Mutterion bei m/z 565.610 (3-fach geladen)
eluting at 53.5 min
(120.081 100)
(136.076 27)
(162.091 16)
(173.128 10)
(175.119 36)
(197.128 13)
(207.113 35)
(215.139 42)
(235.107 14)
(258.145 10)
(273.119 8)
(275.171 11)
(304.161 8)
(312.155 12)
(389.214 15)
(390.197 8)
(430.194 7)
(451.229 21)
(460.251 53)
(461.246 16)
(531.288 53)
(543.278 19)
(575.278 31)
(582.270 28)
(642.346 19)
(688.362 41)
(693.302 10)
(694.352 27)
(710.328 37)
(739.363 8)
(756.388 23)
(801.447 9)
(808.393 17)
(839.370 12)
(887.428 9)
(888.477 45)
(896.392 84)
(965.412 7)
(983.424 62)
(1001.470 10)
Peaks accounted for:
Y immonium: 136.076
y1: 175.119
y2-NH3: 273.119
y3: 389.214
b4: 430.194
y4: 460.251
y5: 531.288
b5: 543.278
b6: 642.346
y6: 694.352
b7-NH3: 739.363
b7: 756.388
y7: 808.393
b8: 887.428
b9: 1001.470
First choice: KGEDIVNMNYAAVDR (99%)
Formula: C71H115N21O25S; Monoisotopic mass: 1693.8094 Da; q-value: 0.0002; Protein: Pyruvate:ferredoxin (Flavodoxin) oxidoreductase (nifJ, D8DWJ0); Position in protein: 594-608
Probably co-isolated: EISLLNADQK/2 at m/z 565.81, with y2 275.171, y3 390.197, y5 575.278, y6 688.362, y7 801.447, y8 888.477

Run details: The sample was obtained from Segatella baroniae B14. Proteins were cut into peptides with trypsin. Mass spectrometer Q Exactive HF, fragmentation HCD.